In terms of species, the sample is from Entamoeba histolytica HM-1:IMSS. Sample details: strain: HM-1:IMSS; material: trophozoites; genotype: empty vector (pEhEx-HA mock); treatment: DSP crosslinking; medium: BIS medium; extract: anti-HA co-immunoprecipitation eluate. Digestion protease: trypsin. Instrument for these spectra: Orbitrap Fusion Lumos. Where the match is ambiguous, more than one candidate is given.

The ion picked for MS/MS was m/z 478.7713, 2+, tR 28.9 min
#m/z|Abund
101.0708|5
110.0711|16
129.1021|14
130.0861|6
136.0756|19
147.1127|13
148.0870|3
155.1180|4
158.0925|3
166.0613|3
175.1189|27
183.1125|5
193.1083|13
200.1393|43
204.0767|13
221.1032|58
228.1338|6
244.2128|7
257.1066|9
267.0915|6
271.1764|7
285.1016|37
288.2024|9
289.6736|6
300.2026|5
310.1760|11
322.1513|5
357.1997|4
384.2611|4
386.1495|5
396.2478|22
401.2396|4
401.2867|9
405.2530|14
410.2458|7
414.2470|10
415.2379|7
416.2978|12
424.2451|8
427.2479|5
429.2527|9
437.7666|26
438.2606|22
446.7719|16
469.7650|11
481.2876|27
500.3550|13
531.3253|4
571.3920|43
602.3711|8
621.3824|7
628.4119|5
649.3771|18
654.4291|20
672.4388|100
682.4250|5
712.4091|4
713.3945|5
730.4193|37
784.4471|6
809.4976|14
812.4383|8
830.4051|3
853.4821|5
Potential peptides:
1. M[+15.9949]HTAVIIR - near certain
PTMs: oxidation on M1; Mass error: +0.8 ppm; Matched intensity: 51%; Backbone bonds with an ion: 7 of 7; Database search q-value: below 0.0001; Protein match: 60S ribosomal protein L23, putative (EHI_051710, C4LVB0); Position in protein: 76-83; Organism: Entamoeba histolytica
Fragment ions:
110.0711  imm(H)
158.0925  y1-NH3
175.1189  y1
221.1032  b2-CH4SO
257.1066  a2
267.0915  b2-H2O
271.1764  y2-NH3
285.1016  b2
288.2024  y2
322.1513  b3-CH4SO
384.2611  y3-NH3
386.1495  b3
396.2478  y7-H2O++
401.2867  y3
405.2530  y7++
446.7719  prec-CH4SO++
469.7650  prec-H2O++
500.3550  y4
571.3920  y5
654.4291  y6-H2O
672.4388  y6
809.4976  y7